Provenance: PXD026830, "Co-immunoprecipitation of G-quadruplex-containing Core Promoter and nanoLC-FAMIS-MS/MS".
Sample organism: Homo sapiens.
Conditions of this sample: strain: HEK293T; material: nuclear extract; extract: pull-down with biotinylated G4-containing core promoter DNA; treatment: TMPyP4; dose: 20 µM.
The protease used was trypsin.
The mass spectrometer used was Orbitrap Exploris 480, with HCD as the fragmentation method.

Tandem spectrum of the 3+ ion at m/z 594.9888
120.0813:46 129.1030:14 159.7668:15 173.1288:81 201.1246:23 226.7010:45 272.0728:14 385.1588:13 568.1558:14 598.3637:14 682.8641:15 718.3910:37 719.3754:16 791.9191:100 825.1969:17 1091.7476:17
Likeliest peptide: TVFAQFGAVLEVNIPR plus a sodium ion in place of a proton (+21.982 Da), site not determined
Probability correct: 40%
Fragment annotation: 598.3637 is y5 | 682.8641 is y12 2+ | 718.3910 is y13 2+ | 791.9191 is y14 2+ | 201.1246 is b2 | 173.1288 is a2 | 120.0813 is imm F